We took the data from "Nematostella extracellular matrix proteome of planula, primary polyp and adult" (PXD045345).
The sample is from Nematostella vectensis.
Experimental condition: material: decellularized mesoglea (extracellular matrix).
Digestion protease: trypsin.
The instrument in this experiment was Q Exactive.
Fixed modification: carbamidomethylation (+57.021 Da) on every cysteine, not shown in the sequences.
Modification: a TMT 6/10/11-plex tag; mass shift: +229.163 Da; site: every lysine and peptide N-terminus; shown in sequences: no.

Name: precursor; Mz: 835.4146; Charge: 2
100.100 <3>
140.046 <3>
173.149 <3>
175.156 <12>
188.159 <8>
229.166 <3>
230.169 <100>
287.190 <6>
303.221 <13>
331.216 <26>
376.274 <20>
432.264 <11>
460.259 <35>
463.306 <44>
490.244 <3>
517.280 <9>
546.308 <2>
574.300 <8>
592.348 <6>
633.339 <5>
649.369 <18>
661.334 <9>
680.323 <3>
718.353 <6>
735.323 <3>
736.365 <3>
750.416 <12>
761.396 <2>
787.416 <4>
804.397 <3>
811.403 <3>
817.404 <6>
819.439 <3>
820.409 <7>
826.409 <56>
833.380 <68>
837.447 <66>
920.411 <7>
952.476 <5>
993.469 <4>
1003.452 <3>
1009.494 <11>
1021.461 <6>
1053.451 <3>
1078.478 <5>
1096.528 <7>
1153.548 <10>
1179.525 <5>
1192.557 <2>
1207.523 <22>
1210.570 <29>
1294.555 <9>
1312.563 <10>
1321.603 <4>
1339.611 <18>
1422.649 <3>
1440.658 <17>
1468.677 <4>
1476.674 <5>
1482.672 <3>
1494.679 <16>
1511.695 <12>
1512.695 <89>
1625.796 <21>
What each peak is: 230.17 tag ion | 833.38 b7 | 837.45 y6 | 826.41 prec-H2O^2 | 463.31 y2 | 460.26 b2 | 1210.57 y11 | 331.22 b1 | 1207.52 b11 | 376.27 y1 | 649.37 y4 | 1339.61 y12 | 303.22 a1 | 750.42 y5 | 1009.49 y8 | 432.26 a2 | 1153.55 y10 | 661.33 b5 | 1294.56 b12 | 517.28 b3 | 574.30 b4 | 920.41 b8 | 1096.53 y9 | 1021.46 b9 | 592.35 y3 | 718.35 b6 | 633.34 a5 | 1078.48 b10 | 1179.53 a11 | 952.48 y7 | 1321.60 y12-H2O | 993.47 a9 | 819.44 y6-H2O | 1003.45 b9-H2O | 1192.56 y11-H2O | 546.31 a4
What it could be:
1) TEGGSGDSTGESK: 99%
PTMs: only the fixed ones; Elemental formula: C61[13C]8H114N16[15N]2O29; Calculated mass: 1668.8208 Da; Precursor error: -3.7 ppm; Matched intensity: 72%; Backbone bonds with an ion: 12 of 12; Observed mass: 1668.815 Da; Order not fixed by the main ion series: none